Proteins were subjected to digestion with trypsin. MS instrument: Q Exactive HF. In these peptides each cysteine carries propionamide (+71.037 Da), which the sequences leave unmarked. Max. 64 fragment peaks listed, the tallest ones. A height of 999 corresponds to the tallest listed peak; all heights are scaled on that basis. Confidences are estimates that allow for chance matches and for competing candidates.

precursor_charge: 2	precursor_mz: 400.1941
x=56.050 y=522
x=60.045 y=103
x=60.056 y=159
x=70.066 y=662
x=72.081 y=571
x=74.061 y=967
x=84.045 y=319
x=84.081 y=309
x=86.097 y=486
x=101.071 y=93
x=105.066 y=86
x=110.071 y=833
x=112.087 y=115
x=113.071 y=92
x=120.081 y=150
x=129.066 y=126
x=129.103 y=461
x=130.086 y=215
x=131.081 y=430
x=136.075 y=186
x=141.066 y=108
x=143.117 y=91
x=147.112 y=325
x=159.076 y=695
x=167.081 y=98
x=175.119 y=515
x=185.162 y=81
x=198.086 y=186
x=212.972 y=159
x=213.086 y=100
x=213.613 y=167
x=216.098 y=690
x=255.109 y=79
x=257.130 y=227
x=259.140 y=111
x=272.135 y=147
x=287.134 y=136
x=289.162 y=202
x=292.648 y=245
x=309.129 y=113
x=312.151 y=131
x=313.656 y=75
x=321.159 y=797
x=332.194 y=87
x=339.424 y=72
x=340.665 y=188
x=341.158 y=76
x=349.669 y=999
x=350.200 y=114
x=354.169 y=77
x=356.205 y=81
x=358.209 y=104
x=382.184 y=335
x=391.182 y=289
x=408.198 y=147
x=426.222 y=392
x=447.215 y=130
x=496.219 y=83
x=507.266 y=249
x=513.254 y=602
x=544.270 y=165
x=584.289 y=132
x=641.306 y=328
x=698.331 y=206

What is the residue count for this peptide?
It contains 8 residues.

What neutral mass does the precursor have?
Evaluating 2 × (m/z − 1.00728) gives 798.374 Da.

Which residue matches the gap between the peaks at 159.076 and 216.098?
Peak-to-peak difference 57.022; matches glycine (G), residue mass 57.021.

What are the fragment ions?
imm(S) = 60.045, a1 = 74.061, int GA-28 = 101.071, imm(H) = 110.071, imm(R-17) = 112.087, int GA = 129.066, a2 = 131.081, b2-18 = 141.066, b2 = 159.076, y1 = 175.119, b3-18 = 198.086, b3 = 216.098, y4^2 = 257.130, a4 = 259.140, y2-17 = 272.135, b4 = 287.134, y2 = 289.162, y5^2 = 292.648, y6-18^2 = 312.151, y6^2 = 321.159, y7-18^2 = 340.665, y7-17^2 = 341.158, y7^2 = 349.669, y3 = 426.222, y4 = 513.254, y5 = 584.289, y6 = 641.306, y7 = 698.331

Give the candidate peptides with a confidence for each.
TGGASHNR 0.99

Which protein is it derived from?
Xylulose kinase (XYLB, Q3SYZ6), residues 439 to 446.